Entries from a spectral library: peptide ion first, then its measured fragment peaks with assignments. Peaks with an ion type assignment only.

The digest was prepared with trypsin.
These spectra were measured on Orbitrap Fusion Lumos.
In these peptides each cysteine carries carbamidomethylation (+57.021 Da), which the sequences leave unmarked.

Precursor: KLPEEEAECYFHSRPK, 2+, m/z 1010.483
129.102 (26) y1-H2O, 199.107 (10) internal-PE-CO,
224.175 (4) b2-H2O, 227.102 (23) internal-PE,
244.165 (6) y2, 330.130 (4) internal-EEA,
356.144 (25) internal-PEE, 400.266 (4) y3,
485.186 (14) internal-PEEE, 487.296 (17) y4,
556.223 (6) internal-PEEEA, 624.355 (22) y5,
768.322 (5) y12-NH3^2, 768.818 (6) y12-NH3^2 M+1,
771.428 (15) y6, 880.883 (9) y14-H2O^2,
934.478 (9) y7, 1094.516 (33) y8,
1205.532 (5) y9-H2O, 1223.555 (22) y9,
1294.592 (28) y10, 1423.658 (9) y11,
1535.650 (4) y12-NH3, 1552.686 (11) y12,
1663.706 (6) y13-H2O, 1681.723 (10) y13,
1778.775 (100) y14, 1891.857 (8) y15,
2019.941 (35) precursor
Assignment confidence: 0.99

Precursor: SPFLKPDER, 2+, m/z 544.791
120.081 (38) imm(F), 157.097 (30) a2,
175.119 (74) y1, 185.091 (22) b2,
304.161 (100) y2, 314.150 (22) b3-H2O,
332.160 (55) b3, 516.239 (58) y4,
644.335 (51) y5, 757.419 (57) y6,
904.486 (60) y7, 1001.541 (24) y8
Assignment confidence: 0.99

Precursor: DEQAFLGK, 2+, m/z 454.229
101.071 (28) imm(Q), 102.054 (17) imm(E),
120.081 (28) imm(F), 129.102 (26) y1-H2O,
130.086 (15) y1-NH3, 147.112 (21) y1,
186.123 (19) y2-H2O, 191.116 (7) internal-AF-CO,
204.134 (100) y2, 217.081 (79) a2,
219.112 (10) internal-AF, 245.076 (27) b2,
317.218 (41) y3, 347.171 (19) internal-QAF,
464.287 (29) y4, 535.323 (47) y5,
646.355 (35) y6-NH3, 663.383 (15) y6
Assignment confidence: 0.99

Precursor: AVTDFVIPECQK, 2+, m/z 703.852
120.081 (13) imm(F), 143.118 (23) a2,
171.113 (16) b2, 217.081 (6) internal-TD,
247.143 (3) internal-FV, 263.101 (3) internal-DF,
272.159 (5) b3, 364.150 (15) internal-TDF,
369.176 (3) b4-H2O, 387.132 (8) internal-PEC,
387.188 (6) b4, 435.199 (18) y3,
463.219 (9) internal-VTDF, 506.258 (6) a5,
515.191 (6) internal-PECQ, 516.253 (4) b5-H2O,
534.256 (10) b5, 564.245 (4) y4,
633.322 (4) b6, 643.287 (4) y5-H2O,
644.275 (4) y5-NH3, 661.296 (100) y5,
756.369 (3) y6-H2O, 774.379 (32) y6,
873.449 (12) y7, 1020.511 (8) y8,
1135.536 (3) y9, 1236.579 (3) y10
Assignment confidence: 0.99